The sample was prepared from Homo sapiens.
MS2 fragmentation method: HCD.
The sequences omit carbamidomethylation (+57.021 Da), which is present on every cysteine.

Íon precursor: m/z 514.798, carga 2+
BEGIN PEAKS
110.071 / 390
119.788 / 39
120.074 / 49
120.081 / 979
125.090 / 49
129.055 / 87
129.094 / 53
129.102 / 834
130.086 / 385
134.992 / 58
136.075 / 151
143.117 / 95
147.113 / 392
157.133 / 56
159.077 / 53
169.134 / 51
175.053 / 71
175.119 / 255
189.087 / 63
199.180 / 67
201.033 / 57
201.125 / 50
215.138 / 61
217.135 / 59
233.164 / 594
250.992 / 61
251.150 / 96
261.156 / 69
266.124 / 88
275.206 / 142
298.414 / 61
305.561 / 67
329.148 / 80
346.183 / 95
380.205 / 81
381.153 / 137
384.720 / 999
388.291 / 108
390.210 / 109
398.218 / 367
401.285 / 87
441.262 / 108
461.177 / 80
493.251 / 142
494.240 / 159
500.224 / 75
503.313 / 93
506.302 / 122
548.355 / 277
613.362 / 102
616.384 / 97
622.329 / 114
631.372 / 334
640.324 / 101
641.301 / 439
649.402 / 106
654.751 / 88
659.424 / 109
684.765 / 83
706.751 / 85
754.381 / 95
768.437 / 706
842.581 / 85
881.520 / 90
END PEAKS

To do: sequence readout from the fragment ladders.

For the precursor at m/z 514.798 in charge state 2+, the neutral mass is 1027.581 Da.

The y series is read from the C-terminus and starts from water plus a proton (19.018):
y1 147.113: +128.095 = K
y2 275.206: +128.093 = K
y3 388.291: +113.085 = L/I
y4 503.313: +115.022 = D
y5 631.372: +128.059 = Q
y6 768.437: +137.065 = H
y7 881.520: +113.083 = L/I
The whole peptide (MH+) lies 147.07 above the last y ion, matching F

The b series goes from the N-terminus, and its starting value is a proton (1.007):
b2 261.156: +260.149 = possibly F + L/I
b3 398.218: +137.062 = H
b5 641.301: +243.083 = possibly D + Q, or E + N, or G + W
b6 754.381: +113.080 = L/I
From the last b ion up to MH+ less water: 256.20 = tentatively K + K

FLHQDLKK is the matched peptide, and its calculated mass is 1027.581 Da. Note that the steps do not separate L from I.

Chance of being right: 99%
Interpreted peaks:
- 147.113: y1
- 275.206: y2
- 388.291: y3
- 503.313: y4
- 631.372: y5
- 768.437: y6
- 384.720: y6 2+
- 881.520: y7
- 441.262: y7 2+
- 261.156: b2
- 398.218: b3
- 641.301: b5
- 754.381: b6
- 129.102: y1-H2O
- 130.086: y1-NH3
- 613.362: y5-H2O
- 380.205: b3-H2O
- 233.164: a2
- 251.150: int. LH
- 266.124: int. HQ
- 381.153: int. HQD
- 110.071: imm H
- 120.081: imm F